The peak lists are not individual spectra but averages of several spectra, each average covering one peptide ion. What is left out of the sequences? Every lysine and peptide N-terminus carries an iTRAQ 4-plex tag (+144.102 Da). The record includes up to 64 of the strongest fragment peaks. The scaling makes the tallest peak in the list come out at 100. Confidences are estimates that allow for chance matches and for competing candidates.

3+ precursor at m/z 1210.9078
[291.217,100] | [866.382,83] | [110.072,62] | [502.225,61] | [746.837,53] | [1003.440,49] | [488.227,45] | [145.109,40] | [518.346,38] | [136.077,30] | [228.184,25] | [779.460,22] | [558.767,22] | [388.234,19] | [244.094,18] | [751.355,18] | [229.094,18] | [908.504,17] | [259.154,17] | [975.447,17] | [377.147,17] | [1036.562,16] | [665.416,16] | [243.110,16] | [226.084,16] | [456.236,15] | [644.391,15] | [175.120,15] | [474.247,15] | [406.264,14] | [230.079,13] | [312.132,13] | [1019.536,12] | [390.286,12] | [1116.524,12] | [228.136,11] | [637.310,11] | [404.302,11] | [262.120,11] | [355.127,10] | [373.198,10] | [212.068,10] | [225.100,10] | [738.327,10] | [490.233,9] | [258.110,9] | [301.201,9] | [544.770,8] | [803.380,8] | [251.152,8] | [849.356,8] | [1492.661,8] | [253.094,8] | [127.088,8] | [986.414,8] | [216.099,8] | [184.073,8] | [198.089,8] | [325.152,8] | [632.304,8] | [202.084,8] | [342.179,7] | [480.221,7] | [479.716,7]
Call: NNTYNDHIFNDIQYDQNQNVQENFINK (prob. 0.99)
Monoisotopic mass: 3629.7015 Da; Bonds covered: 17 of 26; Residues the ladder does not order: N10-D11, Q13-V20, I25-N26
Peak labels:
  110.07 immonium H
  136.08 immonium Y
  145.11 whole tag
  198.09 int. NT-H2O
  202.08 int. ND-CO
  216.10 int. NT
  225.10 int. DH-CO
  228.14 int. VQ
  230.08 int. ND
  243.11 int. QN
  244.09 int. DQ
  251.15 int. HI
  253.09 int. DH
  258.11 int. QE
  259.15 b1
  262.12 int. FN
  291.22 y1
  342.18 int. QNV
  373.20 b2
  377.15 int. FND
  388.23 y2-NH3
  456.24 b3-H2O
  474.25 b3
  480.22 int. NDHI
  490.23 int. IFND
  502.23 b7²⁺
  518.35 y3
  558.77 b8²⁺
  632.30 b9²⁺
  637.31 b4
  665.42 y4
  738.33 b11-NH3²⁺
  746.84 b11²⁺
  751.36 b5
  779.46 y5
  803.38 b12²⁺
  849.36 b6-NH3
  866.38 b6
  908.50 y6
  975.45 a7
  986.41 b7-NH3
  1003.44 b7
  1019.54 y7-NH3
  1036.56 y7
  1116.52 b8
  1492.66 b11

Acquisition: The material is from Plasmodium falciparum. Dissociation method: HCD.